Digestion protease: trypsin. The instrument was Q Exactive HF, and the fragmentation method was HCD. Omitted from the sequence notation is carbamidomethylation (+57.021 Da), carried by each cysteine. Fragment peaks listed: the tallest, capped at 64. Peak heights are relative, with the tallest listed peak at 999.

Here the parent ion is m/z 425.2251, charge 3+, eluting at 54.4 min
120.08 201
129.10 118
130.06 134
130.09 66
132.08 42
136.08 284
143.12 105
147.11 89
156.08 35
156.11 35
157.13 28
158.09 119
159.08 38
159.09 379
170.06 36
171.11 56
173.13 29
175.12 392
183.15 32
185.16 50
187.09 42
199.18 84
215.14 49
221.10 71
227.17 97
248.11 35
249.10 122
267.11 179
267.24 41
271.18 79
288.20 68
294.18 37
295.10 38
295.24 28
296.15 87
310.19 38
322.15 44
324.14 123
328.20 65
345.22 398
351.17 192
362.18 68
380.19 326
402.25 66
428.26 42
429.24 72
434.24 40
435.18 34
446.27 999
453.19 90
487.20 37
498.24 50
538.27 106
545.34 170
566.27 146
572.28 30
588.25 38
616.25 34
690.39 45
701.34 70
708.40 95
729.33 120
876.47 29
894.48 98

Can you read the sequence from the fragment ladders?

Precursor (3+) at m/z 425.2251: neutral mass 1272.653 Da.

y-ion ladder, read starting at the C-terminus, from H2O plus a proton (19.018):
y1 175.12: +156.10 = R
y2 288.20: +113.08 = L/I
y3 345.22: +57.02 = G
y4 446.27: +101.05 = T
y5 545.34: +99.07 = V
y6 708.40: +163.06 = Y
y7 894.48: +186.08 = W
Difference between MH+ and the last y ion: 379.18 = residues left unassigned

Series: b; read from: N-terminus; start: a proton (1.007):
b(n) 380.19: +379.18 = residues left unassigned
b(n) 566.27: +186.08 = W
b(n) 729.33: +163.06 = Y

Sequence with mass gaps: [gap 379.18]WYVTGLR. I and L are not distinguished.

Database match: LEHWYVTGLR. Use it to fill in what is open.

LEH accounts for the 379.18 gap (calc. 379.186).
Whole peptide: calculated 1272.662 Da, measured 1272.653.

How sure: high
Explained peaks: 175.12 y1+, 288.20 y2+, 345.22 y3+, 446.27 y4+, 545.34 y5+, 708.40 y6+, 894.48 y7+, 380.19 b3+, 566.27 b4+, 729.33 b5+, 158.09 y1-NH3+, 271.18 y2-NH3+, 328.20 y3-NH3+, 428.26 y4-H2O+, 429.24 y4-NH3+, 690.39 y6-H2O+, 876.47 y7-H2O+, 572.28 y9-NH3++, 362.18 b3-H2O+, 215.14 a2+, 538.27 a4+, 701.34 a5+, 143.12 int. GL-CO, 159.08 int. TG, 171.11 int. GL, 249.10 int. EH-H2O, 267.11 int. EH, 296.15 int. HW-CO, 324.14 int. HW, 435.18 int. EHW-H2O, 453.19 int. EHW, 487.20 int. HWY, 616.25 int. EHWY, 136.08 Y immonium, 159.09 W immonium